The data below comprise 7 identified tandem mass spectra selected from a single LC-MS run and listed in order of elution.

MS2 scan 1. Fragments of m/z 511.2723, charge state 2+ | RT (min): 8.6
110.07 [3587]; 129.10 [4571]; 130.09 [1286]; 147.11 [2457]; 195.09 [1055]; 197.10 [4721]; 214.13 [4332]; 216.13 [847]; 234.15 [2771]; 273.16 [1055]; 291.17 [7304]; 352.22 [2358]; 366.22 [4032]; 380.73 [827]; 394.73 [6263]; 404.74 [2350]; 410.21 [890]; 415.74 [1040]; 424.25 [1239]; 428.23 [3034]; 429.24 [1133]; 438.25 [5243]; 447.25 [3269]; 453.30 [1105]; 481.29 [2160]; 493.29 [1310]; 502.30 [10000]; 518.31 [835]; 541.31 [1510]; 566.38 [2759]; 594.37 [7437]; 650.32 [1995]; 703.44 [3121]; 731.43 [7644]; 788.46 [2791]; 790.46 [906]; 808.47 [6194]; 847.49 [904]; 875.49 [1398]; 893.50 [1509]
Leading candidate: SGKVPNEYK
Match probability: 90%
Calculated monoisotopic mass: 1020.5240 Da
Marked peaks:
147.11 → y1+
650.32 → y5+
273.16 → b3+
129.10 → y1-H2O+
130.09 → y1-NH3+

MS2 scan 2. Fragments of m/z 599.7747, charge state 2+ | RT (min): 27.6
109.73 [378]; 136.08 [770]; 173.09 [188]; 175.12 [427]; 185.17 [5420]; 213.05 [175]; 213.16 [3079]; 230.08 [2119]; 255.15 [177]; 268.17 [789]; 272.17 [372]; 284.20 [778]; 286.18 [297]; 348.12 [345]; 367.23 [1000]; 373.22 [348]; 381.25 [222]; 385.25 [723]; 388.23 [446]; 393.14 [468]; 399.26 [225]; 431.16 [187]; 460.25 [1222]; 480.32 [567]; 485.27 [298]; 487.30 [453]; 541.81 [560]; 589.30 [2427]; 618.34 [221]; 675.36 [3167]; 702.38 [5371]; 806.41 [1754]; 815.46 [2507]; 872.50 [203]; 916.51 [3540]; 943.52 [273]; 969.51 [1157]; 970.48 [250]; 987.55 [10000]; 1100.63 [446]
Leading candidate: DNYMGMVAAAR
Match probability: 99%
Calculated monoisotopic mass: 1197.5271 Da
Marked peaks:
175.12 → y1+
388.23 → y4+
487.30 → y5+
618.34 → y6+
675.36 → y7+
806.41 → y8+
230.08 → b2+
393.14 → b3+
213.05 → b2-NH3+
136.08 → imm. Y
Probable co-eluting peptide: VIATILESTPR [z=2] - b2+ 213.16, y2+ 272.17, b3+ 284.20, y3+ 373.22, b4+ 385.25, y4+ 460.25, y5+ 589.30, y6+ 702.38, y7+ 815.46, y8+ 916.51, y9+ 987.55, y10+ 1100.63

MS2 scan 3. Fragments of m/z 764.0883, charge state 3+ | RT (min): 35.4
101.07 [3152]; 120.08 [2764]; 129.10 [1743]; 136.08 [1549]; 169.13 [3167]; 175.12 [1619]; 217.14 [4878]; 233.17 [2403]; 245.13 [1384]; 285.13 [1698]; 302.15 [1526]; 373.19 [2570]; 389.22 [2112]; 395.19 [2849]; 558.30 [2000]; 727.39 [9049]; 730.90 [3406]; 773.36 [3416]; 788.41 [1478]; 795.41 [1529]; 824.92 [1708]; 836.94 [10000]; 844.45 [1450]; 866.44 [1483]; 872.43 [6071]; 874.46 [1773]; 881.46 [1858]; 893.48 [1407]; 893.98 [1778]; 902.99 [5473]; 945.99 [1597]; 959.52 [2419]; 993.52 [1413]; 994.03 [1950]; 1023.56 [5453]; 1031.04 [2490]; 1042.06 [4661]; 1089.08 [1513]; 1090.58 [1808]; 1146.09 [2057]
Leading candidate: IMGAIGAAQLAAEKVAGTGQTGFK
Match probability: 90%
Calculated monoisotopic mass: 2289.2151 Da
Marked peaks:
795.41 → y8+
866.44 → y9+
874.46 → y18++
902.99 → y19++
959.52 → y20++
1023.56 → y22++
1089.08 → y23++
245.13 → b2+
302.15 → b3+
373.19 → b4+
129.10 → y1-H2O+
730.90 → y15-NH3++
893.98 → y19-H2O++
217.14 → a2+
101.07 → imm. Q
120.08 → imm. F

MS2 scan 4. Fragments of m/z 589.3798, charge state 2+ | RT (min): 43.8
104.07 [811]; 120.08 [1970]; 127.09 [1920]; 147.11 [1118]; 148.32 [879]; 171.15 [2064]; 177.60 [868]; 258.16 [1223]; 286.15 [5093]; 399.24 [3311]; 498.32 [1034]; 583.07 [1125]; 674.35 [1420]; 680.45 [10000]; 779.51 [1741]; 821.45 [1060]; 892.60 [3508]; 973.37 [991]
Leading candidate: VWLVPVPVLR
Match probability: 90%
Calculated monoisotopic mass: 1176.7383 Da
Marked peaks:
680.45 → y6+
779.51 → y7+
892.60 → y8+
286.15 → b2+
399.24 → b3+
498.32 → b4+
258.16 → a2+

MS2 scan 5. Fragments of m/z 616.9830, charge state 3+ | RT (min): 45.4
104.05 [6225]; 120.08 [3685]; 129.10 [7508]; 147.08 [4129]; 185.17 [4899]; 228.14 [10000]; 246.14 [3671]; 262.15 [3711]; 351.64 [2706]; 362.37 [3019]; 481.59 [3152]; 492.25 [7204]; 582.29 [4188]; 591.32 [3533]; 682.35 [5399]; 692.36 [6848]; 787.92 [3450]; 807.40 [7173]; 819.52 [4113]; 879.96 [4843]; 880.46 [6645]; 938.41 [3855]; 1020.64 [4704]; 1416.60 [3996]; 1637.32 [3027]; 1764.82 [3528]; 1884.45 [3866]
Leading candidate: LNIPLMSAAMDTVTESR
Match probability: 90%
Calculated monoisotopic mass: 1847.9121 Da
Marked peaks:
262.15 → y2+
492.25 → y4+
591.32 → y5+
692.36 → y6+
807.40 → y7+
938.41 → y8+
228.14 → b2+
104.05 → imm. M

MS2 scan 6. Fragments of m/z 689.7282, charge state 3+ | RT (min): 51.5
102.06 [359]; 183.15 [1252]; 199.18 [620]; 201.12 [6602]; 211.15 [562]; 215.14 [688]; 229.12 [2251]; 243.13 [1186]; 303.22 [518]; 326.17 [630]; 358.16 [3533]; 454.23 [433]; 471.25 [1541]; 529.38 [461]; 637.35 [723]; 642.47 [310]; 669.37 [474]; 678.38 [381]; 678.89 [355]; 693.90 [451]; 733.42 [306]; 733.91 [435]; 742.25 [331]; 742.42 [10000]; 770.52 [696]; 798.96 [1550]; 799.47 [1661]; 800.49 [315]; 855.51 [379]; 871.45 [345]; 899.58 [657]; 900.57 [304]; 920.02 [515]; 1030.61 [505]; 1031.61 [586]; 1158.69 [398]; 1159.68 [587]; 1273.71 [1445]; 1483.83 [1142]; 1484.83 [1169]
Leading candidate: DIELIPIDQMEQLLIRK
Match probability: 99%
Calculated monoisotopic mass: 2066.1446 Da
Marked peaks:
303.22 → y2+
529.38 → y4+
642.47 → y5+
770.52 → y6+
899.58 → y7+
1030.61 → y8+
1158.69 → y9+
1273.71 → y10+
637.35 → y10++
693.90 → y11++
1483.83 → y12+
742.42 → y12++
798.96 → y13++
855.51 → y14++
920.02 → y15++
229.12 → b2+
358.16 → b3+
471.25 → b4+
733.42 → y12-H2O++
733.91 → y12-NH3++
201.12 → a2+
183.15 → internal IP-CO
211.15 → internal IP
215.14 → internal IE-CO
243.13 → internal IE
326.17 → internal PID
454.23 → internal PIDQ
102.06 → imm. E
799.47 → y13++ isotope
1031.61 → y8+ isotope
1484.83 → y12+ isotope

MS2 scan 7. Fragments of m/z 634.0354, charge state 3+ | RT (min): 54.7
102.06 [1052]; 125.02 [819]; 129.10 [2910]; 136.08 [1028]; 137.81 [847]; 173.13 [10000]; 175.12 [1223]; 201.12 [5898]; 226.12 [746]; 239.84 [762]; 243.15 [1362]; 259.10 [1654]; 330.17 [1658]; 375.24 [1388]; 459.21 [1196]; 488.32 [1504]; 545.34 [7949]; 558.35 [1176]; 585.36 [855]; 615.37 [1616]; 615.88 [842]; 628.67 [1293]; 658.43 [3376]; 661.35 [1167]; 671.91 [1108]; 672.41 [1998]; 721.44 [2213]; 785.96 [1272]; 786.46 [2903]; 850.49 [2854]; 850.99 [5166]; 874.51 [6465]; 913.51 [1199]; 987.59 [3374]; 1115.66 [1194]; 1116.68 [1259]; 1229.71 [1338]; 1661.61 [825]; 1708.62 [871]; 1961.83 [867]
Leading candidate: SLEEVINKLSELGLSLR
Match probability: 99%
Calculated monoisotopic mass: 1899.0677 Da
Marked peaks:
175.12 → y1+
375.24 → y3+
488.32 → y4+
545.34 → y5+
658.43 → y6+
874.51 → y8+
987.59 → y9+
558.35 → y10++
615.37 → y11++
671.91 → y12++
721.44 → y13++
785.96 → y14++
850.49 → y15++
201.12 → b2+
330.17 → b3+
459.21 → b4+
913.51 → b8+
173.13 → a2+
243.15 → internal NK
259.10 → internal EE
102.06 → imm. E
850.99 → y15++ isotope

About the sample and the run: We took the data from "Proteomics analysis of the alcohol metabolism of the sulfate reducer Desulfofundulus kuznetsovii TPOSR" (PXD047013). Derived from Desulfofundulus sp. TPOSR. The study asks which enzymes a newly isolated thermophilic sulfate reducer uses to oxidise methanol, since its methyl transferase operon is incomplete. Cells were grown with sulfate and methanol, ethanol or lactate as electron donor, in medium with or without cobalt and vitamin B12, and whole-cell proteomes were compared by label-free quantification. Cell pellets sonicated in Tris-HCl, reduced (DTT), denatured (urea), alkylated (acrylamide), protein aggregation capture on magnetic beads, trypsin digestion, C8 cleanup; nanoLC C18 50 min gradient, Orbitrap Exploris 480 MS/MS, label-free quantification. Recorded for this sample: strain: TPOSR (DSM 110707); genome: GCF_011393055.1; material: cells; treatment: lactate (20 mM) as electron donor; time: mid-exponential phase. Protease for the digest: trypsin. Fragmentation was carried out by HCD, with Orbitrap Exploris 480 as the instrument.